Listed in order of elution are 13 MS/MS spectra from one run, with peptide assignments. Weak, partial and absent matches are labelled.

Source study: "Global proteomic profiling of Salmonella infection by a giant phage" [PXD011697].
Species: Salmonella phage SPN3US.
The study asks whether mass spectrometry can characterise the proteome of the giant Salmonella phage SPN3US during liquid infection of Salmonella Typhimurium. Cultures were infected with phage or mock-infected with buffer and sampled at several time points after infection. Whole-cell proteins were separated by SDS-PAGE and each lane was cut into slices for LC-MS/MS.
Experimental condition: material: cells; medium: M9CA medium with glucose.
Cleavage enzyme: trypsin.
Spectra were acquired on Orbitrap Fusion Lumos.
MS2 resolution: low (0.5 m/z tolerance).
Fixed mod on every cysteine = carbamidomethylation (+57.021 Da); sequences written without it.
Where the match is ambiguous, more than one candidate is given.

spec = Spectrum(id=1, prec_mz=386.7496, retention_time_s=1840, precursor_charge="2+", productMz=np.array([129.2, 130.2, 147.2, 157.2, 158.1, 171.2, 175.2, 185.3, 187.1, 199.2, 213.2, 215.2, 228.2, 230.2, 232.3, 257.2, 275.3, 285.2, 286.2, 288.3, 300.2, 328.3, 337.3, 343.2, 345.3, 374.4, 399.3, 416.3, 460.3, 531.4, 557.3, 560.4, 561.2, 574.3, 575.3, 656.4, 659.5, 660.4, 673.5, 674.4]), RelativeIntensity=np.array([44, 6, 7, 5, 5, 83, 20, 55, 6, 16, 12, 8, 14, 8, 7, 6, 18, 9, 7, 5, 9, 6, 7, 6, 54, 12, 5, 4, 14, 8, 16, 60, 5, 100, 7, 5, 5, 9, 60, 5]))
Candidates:
#1 VLGEVKK [high]
PTMs: none; Calculated monoisotopic mass: 771.4854 Da
Peak labels: 147.2 y1, 275.3 y2, 374.4 y3, 560.4 y5, 673.5 y6, 337.3 y6++, 213.2 b2, 399.3 b4, 129.2 y1-H2O, 257.2 y2-H2O, 656.4 y6-NH3, 185.3 a2, 561.2 y5 iso1, 674.4 y6 iso1

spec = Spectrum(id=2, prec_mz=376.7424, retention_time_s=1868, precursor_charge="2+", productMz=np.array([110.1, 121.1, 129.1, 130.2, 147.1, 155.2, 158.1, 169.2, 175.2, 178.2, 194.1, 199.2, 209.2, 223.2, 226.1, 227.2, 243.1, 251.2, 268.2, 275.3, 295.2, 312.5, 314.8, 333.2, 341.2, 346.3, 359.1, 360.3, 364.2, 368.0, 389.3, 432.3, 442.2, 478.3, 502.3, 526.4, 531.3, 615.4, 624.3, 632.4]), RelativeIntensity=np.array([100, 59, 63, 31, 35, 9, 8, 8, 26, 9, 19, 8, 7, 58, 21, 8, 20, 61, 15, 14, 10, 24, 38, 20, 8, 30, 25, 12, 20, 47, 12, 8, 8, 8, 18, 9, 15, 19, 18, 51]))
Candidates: unidentified

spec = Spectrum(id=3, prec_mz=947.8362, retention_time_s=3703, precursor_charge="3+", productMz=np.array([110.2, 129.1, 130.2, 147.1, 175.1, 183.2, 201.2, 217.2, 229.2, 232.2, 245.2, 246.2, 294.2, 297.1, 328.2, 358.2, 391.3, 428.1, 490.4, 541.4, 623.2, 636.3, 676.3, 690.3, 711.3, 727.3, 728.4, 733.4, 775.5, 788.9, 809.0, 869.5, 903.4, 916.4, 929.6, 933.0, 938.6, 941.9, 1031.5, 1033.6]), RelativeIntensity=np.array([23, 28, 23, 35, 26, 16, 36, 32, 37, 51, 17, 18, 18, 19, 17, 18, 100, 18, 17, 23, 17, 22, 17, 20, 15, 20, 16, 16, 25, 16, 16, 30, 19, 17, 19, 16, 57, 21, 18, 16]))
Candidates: unassigned

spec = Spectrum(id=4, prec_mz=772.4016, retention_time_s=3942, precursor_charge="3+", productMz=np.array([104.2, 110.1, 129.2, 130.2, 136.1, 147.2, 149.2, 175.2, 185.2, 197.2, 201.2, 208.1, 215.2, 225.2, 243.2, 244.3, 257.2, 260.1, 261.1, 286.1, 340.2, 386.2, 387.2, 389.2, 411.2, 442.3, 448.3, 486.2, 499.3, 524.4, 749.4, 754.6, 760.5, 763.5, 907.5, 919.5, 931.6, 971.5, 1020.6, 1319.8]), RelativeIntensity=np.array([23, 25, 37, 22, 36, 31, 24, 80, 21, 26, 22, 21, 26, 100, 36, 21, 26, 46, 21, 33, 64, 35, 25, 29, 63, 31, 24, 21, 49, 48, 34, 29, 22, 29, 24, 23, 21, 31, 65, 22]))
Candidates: unassigned

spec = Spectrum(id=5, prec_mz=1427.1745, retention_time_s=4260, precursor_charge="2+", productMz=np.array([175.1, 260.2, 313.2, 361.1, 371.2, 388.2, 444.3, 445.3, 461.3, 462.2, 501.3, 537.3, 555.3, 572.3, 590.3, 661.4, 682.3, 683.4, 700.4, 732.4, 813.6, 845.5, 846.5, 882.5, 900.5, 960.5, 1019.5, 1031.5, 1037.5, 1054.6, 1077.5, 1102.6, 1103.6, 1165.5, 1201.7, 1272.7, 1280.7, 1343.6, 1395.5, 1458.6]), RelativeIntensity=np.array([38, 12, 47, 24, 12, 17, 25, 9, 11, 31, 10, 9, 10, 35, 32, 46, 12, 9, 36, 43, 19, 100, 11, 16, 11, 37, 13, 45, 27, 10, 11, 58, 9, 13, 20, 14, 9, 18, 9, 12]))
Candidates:
#1 LAQMQQLSHQDDDAAVAADLAAQTGER [very high]
PTMs: none; Calculated monoisotopic mass: 2852.3359 Da
Peak labels: 175.1 y1, 361.1 y3, 462.2 y4, 590.3 y5, 661.4 y6, 732.4 y7, 845.5 y8, 960.5 y9, 1031.5 y10, 1102.6 y11, 1201.7 y12, 1272.7 y13, 1343.6 y14, 1458.6 y15, 1077.5 y21++, 313.2 b3, 444.3 b4, 572.3 b5, 700.4 b6, 813.6 b7, 900.5 b8, 1037.5 b9, 1165.5 b10, 1280.7 b11, 1395.5 b12, 555.3 b5-NH3, 682.3 b6-H2O, 882.5 b8-H2O, 1019.5 b9-H2O, 846.5 y8 iso1, 1103.6 y11 iso1

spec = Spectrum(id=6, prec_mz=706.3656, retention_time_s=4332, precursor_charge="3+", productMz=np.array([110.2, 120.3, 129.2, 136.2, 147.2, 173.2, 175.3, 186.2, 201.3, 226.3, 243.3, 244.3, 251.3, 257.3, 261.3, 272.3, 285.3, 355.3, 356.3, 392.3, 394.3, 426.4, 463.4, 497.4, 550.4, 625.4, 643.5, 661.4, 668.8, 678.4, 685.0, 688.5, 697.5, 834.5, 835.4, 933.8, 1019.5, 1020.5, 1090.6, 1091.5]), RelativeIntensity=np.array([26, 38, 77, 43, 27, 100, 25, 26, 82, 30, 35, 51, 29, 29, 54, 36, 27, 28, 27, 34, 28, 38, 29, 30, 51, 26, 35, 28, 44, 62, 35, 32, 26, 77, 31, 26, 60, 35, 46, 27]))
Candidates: no reliable match

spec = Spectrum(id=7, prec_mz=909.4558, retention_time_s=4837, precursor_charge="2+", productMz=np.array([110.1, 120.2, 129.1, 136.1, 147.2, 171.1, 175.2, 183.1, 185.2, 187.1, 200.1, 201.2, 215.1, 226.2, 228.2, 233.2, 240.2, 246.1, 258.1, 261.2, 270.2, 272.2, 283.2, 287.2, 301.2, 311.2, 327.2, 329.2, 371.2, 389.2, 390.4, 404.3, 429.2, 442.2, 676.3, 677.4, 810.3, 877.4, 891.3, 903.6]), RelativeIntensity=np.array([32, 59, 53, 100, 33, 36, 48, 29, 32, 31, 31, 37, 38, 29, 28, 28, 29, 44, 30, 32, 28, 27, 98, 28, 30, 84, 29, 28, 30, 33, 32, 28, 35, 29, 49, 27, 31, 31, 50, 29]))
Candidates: no reliable match

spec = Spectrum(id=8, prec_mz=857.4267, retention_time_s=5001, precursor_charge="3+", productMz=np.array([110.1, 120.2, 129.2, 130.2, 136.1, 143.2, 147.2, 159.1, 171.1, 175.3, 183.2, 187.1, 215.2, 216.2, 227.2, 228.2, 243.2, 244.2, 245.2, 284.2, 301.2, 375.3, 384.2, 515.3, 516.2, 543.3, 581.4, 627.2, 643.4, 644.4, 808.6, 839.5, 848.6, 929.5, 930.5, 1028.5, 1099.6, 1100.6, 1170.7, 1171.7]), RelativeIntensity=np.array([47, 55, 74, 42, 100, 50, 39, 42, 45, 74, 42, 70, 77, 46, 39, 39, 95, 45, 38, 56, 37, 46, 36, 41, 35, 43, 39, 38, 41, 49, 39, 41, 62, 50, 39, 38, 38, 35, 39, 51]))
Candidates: no reliable match

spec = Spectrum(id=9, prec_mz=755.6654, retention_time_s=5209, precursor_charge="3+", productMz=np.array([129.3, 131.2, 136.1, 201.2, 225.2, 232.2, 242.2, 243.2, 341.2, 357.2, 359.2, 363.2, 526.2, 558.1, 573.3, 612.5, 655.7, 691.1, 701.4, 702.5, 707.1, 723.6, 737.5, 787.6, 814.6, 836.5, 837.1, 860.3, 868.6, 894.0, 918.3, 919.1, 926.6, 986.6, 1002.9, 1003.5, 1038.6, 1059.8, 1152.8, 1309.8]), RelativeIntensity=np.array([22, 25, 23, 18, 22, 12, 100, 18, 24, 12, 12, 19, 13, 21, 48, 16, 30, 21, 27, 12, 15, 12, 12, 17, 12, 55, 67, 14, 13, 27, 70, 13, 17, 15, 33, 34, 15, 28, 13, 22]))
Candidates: no peptide assigned

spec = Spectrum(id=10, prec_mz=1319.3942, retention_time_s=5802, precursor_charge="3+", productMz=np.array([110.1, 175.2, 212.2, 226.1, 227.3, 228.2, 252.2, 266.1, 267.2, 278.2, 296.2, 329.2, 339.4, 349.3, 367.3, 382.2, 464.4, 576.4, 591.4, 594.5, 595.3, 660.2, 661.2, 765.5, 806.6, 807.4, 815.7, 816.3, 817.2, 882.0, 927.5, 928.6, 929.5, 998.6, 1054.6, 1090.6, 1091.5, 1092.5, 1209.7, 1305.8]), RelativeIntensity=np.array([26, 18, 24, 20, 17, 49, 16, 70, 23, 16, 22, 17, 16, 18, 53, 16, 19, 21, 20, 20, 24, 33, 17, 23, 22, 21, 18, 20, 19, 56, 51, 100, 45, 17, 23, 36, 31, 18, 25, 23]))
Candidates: none found

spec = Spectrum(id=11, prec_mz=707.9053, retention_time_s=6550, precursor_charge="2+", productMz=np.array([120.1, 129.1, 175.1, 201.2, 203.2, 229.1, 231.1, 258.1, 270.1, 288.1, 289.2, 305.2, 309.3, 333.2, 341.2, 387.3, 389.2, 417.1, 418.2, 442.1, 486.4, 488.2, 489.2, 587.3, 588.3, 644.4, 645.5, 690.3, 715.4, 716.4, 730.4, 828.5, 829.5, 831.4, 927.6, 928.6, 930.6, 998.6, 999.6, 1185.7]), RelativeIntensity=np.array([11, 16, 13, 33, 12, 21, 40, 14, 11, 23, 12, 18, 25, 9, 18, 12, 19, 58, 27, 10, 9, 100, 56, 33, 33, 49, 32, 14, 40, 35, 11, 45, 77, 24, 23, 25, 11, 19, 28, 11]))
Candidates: unassigned

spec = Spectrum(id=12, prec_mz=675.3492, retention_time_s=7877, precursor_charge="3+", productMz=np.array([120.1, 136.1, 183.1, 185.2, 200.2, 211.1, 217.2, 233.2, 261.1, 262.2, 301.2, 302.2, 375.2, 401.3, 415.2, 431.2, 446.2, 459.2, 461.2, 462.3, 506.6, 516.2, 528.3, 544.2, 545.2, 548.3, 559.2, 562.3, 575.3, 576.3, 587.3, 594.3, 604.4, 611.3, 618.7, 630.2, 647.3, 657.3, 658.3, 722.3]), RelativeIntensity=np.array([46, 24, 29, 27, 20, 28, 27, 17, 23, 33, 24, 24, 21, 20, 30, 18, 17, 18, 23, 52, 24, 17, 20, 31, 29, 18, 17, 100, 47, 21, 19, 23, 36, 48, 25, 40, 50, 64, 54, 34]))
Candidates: unknown

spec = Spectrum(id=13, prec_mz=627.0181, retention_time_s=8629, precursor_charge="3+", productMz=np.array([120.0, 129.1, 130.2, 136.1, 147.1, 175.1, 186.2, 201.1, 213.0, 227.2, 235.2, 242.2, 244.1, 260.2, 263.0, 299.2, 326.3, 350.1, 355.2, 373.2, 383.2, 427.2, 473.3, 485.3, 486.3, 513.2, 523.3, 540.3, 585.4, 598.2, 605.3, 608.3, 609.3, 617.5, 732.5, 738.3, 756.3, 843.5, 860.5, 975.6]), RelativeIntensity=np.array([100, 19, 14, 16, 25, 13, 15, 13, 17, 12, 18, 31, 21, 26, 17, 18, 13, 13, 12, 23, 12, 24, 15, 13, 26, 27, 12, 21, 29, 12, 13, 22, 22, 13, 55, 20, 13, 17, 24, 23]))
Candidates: unknown